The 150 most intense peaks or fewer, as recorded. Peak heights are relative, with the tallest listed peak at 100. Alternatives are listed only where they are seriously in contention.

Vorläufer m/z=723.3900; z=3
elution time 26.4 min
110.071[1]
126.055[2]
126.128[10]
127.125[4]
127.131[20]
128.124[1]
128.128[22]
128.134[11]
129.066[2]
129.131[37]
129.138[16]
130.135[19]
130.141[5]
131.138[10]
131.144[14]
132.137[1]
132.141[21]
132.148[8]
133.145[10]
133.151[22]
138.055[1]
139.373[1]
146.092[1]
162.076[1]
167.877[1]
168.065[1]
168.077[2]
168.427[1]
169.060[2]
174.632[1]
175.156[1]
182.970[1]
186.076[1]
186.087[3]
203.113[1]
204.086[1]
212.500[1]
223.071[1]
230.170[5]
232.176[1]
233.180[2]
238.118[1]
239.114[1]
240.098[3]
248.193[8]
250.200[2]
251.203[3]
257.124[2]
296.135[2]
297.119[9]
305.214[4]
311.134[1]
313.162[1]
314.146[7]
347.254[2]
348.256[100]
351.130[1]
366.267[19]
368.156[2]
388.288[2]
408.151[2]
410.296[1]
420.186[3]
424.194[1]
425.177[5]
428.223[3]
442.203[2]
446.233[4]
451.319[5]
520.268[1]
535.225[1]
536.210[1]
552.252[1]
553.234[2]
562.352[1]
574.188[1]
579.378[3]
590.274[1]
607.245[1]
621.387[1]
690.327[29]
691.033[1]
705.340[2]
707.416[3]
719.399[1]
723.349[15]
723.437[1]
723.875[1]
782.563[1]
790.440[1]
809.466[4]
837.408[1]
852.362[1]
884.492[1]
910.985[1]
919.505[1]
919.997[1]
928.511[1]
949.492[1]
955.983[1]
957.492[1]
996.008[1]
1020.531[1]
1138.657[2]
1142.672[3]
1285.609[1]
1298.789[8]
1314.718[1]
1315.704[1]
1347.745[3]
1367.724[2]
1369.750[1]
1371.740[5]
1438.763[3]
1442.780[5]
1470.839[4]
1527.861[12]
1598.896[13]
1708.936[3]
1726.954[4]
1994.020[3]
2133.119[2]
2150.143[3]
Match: QGQQQAGGDGK[TMTpro]TEQK[TMTpro]
How sure: firm
Close rivals: none found
Precursor mass error: +0.1 ppm | Matched intensity: 54% | Bond coverage: 12 of 14 | Neutral mass: 2167.148 Da | Order not shown by the fragments: Q1-G2, T12-E13
Interpreted peaks:
mz,ion
451.319,y1
579.378,y2
809.466,y4
621.387,y5^2
1298.789,y6
707.416,y7^2
1470.839,y8
1527.861,y9
1598.896,y10
1726.954,y11
186.087,b2
314.146,b3
442.203,b4
562.352,y2-NH3
1708.936,y11-H2O
919.505,y12-NH3^2
168.077,b2-H2O
169.060,b2-NH3
296.135,b3-H2O
297.119,b3-NH3
424.194,b4-H2O
425.177,b4-NH3
552.252,b5-H2O
553.234,b5-NH3
852.362,b9-H2O
257.124,int(QAG)
305.214,intact tag
126.128,reporter ion
127.125,reporter ion
127.131,reporter ion
128.124,reporter ion
128.128,reporter ion
128.134,reporter ion
129.131,reporter ion
129.138,reporter ion
130.135,reporter ion
130.141,reporter ion
131.138,reporter ion
131.144,reporter ion
132.137,reporter ion
132.141,reporter ion
132.148,reporter ion
133.145,reporter ion
133.151,reporter ion

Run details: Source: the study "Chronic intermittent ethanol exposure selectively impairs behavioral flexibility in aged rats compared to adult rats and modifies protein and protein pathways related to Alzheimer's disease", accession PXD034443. The sample originates from Rattus norvegicus. The sample: material: hippocampus; time: aged (70 weeks old at start); extract: phosphopeptide enrichment; tmt mix: ethanol gavage and water gavage rats; fraction: 5. Cleavage enzyme: trypsin. Measured on Q Exactive HF.